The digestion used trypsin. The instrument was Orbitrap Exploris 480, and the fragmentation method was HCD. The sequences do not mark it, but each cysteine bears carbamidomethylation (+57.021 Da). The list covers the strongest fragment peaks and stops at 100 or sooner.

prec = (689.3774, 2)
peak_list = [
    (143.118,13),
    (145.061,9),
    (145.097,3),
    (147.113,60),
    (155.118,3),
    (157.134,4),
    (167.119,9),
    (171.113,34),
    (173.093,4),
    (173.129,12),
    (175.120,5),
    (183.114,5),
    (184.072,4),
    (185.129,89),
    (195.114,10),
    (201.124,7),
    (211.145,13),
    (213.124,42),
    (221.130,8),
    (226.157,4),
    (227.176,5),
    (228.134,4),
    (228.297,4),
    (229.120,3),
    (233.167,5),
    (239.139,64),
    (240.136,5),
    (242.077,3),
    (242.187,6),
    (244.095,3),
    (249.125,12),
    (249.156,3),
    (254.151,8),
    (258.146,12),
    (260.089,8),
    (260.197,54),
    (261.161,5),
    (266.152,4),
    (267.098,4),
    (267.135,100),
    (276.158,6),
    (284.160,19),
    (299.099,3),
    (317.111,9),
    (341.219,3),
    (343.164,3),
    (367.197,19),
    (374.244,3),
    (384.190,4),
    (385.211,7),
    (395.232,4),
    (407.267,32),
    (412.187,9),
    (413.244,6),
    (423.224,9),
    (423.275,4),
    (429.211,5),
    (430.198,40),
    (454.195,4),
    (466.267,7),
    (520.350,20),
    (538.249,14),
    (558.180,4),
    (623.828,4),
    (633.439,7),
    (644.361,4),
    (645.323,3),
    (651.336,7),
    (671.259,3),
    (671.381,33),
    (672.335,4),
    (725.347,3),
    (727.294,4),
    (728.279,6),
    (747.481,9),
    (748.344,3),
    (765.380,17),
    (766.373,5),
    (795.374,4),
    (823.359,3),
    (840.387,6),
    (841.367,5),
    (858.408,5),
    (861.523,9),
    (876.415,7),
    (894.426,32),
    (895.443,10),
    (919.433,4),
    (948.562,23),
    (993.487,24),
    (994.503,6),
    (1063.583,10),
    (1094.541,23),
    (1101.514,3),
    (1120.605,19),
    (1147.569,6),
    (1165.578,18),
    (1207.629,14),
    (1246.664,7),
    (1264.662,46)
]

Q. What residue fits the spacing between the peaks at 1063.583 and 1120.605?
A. Observed 57.022, residue mass 57.021, matched to glycine (G).

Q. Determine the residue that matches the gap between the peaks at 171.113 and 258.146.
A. A difference of 87.033 is observed; it matches serine (S), residue mass 87.032.

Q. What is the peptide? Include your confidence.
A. IGSGDSNNLLFLK - high

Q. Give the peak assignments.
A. y1 at 147.113, y2 at 260.197, y3 at 407.267, y4 at 520.350, y5 at 633.439, y6 at 747.481, y6 2+ at 374.244, y7 at 861.523, y8 at 948.562, y9 at 1063.583, y10 at 1120.605, y11 at 1207.629, y12 at 1264.662, b2 at 171.113, b3 at 258.146, b5 at 430.198, b9 at 858.408, y2-H2O at 242.187, y8-NH3 2+ at 466.267, y12-H2O at 1246.664, y12-H2O 2+ at 623.828, b3-H2O at 240.136, b5-H2O at 412.187, b8-H2O at 727.294, b8-NH3 at 728.279, b9-H2O at 840.387, b9-NH3 at 841.367, b11-NH3 at 1101.514, a2 at 143.118, internal SGD-H2O at 242.077, internal SGD at 260.089, internal DSN-H2O at 299.099, internal DSN at 317.111, internal NLL at 341.219, internal SNNL at 429.211